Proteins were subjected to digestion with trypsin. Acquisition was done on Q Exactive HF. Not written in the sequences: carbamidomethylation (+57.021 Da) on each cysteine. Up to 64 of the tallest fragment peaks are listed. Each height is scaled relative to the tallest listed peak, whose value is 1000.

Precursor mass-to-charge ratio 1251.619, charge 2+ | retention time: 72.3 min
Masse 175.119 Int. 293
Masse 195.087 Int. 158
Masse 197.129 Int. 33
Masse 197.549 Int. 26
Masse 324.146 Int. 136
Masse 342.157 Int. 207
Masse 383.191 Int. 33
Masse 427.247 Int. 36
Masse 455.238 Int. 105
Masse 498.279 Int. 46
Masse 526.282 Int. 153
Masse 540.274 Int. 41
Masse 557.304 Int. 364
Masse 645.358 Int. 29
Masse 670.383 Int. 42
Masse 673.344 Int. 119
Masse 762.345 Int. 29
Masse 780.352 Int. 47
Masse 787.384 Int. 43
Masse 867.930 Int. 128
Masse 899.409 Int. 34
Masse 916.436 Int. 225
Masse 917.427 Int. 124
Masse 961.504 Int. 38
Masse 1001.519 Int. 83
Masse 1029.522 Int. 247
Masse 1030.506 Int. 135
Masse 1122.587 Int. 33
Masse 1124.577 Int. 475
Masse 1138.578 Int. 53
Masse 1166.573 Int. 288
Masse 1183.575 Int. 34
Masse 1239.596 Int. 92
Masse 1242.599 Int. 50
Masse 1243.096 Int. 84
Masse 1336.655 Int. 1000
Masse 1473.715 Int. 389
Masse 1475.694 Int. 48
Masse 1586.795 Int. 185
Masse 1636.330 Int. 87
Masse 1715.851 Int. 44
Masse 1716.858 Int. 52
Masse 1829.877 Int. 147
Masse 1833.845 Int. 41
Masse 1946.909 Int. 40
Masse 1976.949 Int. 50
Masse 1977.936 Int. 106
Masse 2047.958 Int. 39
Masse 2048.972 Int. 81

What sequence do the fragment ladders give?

The precursor ion (m/z 1251.619, charge 2+) has a neutral mass of 2501.223 Da.

y-ion series, C-terminus onward, starting at 19.018 (water plus a proton):
y1 175.119: +156.101 = R
y? 557.304: +382.185 = an open gap
y? 670.383: +113.079 = L/I
y? 961.504: +291.121 = perhaps Q + Y (order unknown)
y? 1124.577: +163.073 = Y
y? 1239.596: +115.019 = D
y? 1336.655: +97.059 = P
y? 1473.715: +137.060 = H
y? 1586.795: +113.080 = L/I
y? 1715.851: +129.056 = E
y? 1829.877: +114.026 = N
y? 1976.949: +147.072 = F
Going from the last y ion to the whole peptide (MH+): 525.28 = an open gap

Beginning at a proton (1.007), read the b ions from the N-terminus:
b2 195.087: +194.080 = perhaps G + H (order unknown)
b3 342.157: +147.070 = F
b4 455.238: +113.081 = L/I
b5 526.282: +71.044 = A
b6 673.344: +147.062 = F
b7 787.384: +114.040 = N
b8 916.436: +129.052 = E
b9 1029.522: +113.086 = L/I
b10 1166.573: +137.051 = H

These singly charged ions give only part of the sequence: <194.080>FLAFNELHPDY<291.121>L<382.185>R. Read L as L or I.

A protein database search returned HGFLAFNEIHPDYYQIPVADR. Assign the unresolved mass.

The gap of 194.080 is HG, calculated 194.080.
The gap of 291.121 is YQ, calculated 291.122.
The gap of 382.185 is PVAD, calculated 382.185.
Whole peptide: calculated 2501.213 Da, measured 2501.223.

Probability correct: 99%
Fragment annotation: y1 = 175.119 | b2 = 195.087 | internal-PV = 197.129 | b3-18 = 324.146 | b3 = 342.157 | internal-PVAD = 383.191 | a4 = 427.247 | b4 = 455.238 | a5 = 498.279 | b5 = 526.282 | y5-17 = 540.274 | y5 = 557.304 | y6 = 670.383 | b6 = 673.344 | b13-18^2 = 762.345 | internal-PDYYQI = 780.352 | b7 = 787.384 | b8-17 = 899.409 | b8 = 916.436 | y8 = 961.504 | a9 = 1001.519 | b9 = 1029.522 | y9 = 1124.577 | a10 = 1138.578 | b10 = 1166.573 | y10 = 1239.596 | precursor-18^2 = 1242.599 | precursor-17^2 = 1243.096 | y11 = 1336.655 | y12 = 1473.715 | y13 = 1586.795 | y14 = 1715.851 | y14+i = 1716.858 | y15 = 1829.877 | y16 = 1976.949 | y16+i = 1977.936 | y17 = 2047.958 | y17+i = 2048.972